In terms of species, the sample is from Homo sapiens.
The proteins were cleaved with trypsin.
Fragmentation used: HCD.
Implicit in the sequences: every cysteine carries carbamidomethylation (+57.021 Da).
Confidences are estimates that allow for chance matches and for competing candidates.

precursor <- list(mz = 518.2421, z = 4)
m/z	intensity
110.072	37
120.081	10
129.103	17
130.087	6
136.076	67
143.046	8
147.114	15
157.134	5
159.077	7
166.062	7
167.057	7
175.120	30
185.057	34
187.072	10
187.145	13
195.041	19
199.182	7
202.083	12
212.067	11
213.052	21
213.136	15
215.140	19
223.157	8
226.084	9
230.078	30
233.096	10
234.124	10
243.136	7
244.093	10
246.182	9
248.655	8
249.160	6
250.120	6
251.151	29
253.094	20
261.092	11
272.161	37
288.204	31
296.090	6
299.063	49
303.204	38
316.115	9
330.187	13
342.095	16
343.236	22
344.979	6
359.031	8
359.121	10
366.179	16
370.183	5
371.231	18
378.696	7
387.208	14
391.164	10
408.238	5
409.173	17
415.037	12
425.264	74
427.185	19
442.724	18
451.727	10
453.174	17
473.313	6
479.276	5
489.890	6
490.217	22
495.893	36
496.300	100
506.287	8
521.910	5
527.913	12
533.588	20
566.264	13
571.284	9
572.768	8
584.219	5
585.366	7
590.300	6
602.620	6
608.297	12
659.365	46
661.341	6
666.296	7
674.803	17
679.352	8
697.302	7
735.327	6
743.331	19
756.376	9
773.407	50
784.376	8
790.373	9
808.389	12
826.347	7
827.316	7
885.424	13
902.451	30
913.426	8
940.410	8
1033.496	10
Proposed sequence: DNELLHDAEMENYAHLR
P(correct): 99%
PTMs: none
Formula: C87H132N26O31S
Cleavages seen: 13 of 16
Protein: Leucine-rich repeats and immunoglobulin-like domains protein 3 (LRIG3, Q6UXM1)
Residues the ladder does not order: D1-N2, D7-E9
Peak annotations:
Imm-H	110.072
Imm-Y	136.076
internal DA-CO	159.077
y1+	175.120
internal DA	187.072
a2+	202.083
b2-H2O+	212.067
b2-NH3+	213.052
y3++	213.136
internal EL-CO	215.140
internal LH-CO	223.157
internal NE-H2O	226.084
b2+	230.078
internal EM-CO	233.096
internal EL	243.136
internal NE	244.093
y4++	248.655
internal LH	251.151
internal HD	253.094
internal EM	261.092
y2+	288.204
internal DAE	316.115
y5++	330.187
b3-NH3+	342.095
b3+	359.121
internal LHD	366.179
y6-NH3++	378.696
y6++	387.208
y3-NH3+	408.238
y3+	425.264
y7-H2O++	442.724
y7++	451.727
internal HDAE	453.174
y4-NH3+	479.276
y12+++	495.893
y4+	496.300
y13+++	533.588
y14+++	571.284
y9-H2O++	572.768
y5+	659.365
y11-NH3++	666.296
y11++	674.803
y12++	743.331
y6-NH3+	756.376
y6+	773.407
y7-NH3+	885.424
y7+	902.451
y8+	1033.496